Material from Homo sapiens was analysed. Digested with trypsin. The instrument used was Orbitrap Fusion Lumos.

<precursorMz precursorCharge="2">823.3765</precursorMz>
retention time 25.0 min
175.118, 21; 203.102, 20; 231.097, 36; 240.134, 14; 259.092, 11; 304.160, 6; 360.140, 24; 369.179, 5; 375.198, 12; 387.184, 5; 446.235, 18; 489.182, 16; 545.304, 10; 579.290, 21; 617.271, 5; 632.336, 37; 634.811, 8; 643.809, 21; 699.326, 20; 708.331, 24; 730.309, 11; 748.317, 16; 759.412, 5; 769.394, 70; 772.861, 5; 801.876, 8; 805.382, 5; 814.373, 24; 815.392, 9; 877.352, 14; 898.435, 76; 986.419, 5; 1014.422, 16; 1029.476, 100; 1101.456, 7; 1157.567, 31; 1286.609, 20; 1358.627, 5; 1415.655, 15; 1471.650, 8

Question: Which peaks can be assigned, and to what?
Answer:
y1 175.118
y2 304.160
y3 375.198
y4 446.235
y5 545.304
y6 632.336
y7 769.394
y8 898.435
y9 1029.476
y10 1157.567
y10++ 579.290
y11 1286.609
y11++ 643.809
y12 1415.655
y12++ 708.331
b2 231.097
b3 360.140
b4 489.182
b5 617.271
b6 748.317
b7 877.352
b8 1014.422
b9 1101.456
y11-H2O++ 634.811
y12-H2O++ 699.326
b6-H2O 730.309
a2 203.102
a8 986.419
precursor-H2O++ 814.373
internal EE 259.092
internal EEK-H2O 369.179
internal EEK 387.184

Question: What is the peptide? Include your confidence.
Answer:
1) TEEEKMEHSVAAER - secure, 99%

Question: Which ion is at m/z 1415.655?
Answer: m/z 1415.655 is identified as y12, representing the last 12 residues (EEKMEHSVAAER), charge 1+.